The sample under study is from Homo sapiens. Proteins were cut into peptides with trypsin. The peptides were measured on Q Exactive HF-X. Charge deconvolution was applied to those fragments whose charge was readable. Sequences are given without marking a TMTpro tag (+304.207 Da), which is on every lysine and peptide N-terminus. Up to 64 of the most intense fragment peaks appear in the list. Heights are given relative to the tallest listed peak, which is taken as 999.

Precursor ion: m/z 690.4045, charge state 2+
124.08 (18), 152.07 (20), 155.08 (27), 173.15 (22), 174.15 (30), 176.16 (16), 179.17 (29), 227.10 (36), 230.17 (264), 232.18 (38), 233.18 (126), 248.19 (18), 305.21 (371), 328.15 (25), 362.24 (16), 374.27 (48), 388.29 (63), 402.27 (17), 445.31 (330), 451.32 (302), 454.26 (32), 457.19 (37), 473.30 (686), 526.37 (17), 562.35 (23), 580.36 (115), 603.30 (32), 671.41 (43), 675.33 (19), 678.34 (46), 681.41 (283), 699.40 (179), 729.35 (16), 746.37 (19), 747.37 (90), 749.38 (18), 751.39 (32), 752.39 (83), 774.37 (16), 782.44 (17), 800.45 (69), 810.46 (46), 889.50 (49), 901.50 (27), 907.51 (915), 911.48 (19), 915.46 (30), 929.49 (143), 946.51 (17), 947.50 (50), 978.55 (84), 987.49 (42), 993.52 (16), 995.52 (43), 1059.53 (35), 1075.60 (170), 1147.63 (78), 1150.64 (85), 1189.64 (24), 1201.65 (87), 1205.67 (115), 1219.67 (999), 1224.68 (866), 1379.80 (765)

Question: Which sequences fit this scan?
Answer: {"PAPETEK": "99%"}

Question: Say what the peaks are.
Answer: y5 (907.51) | parent (1379.80) | b2 (473.30) | intact tag (305.21) | a2 (445.31) | y1 (451.32) | y3 (681.41) | b4 (699.40) | b6 (929.49) | y2 (580.36) | y6 (978.55) | b5 (800.45) | y5-H2O (889.50) | a1 (374.27) | y4 (810.46) | a4 (671.41) | PETE internal (457.19) | PE internal (227.10) | y5^2 (454.26) | a6 (901.50) | PET internal (328.15) | y2-H2O (562.35) | b6-H2O (911.48) | b1 (402.27) | b5-H2O (782.44)

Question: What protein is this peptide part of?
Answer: Complement C3 (C3, P01024), residues 1369 to 1375.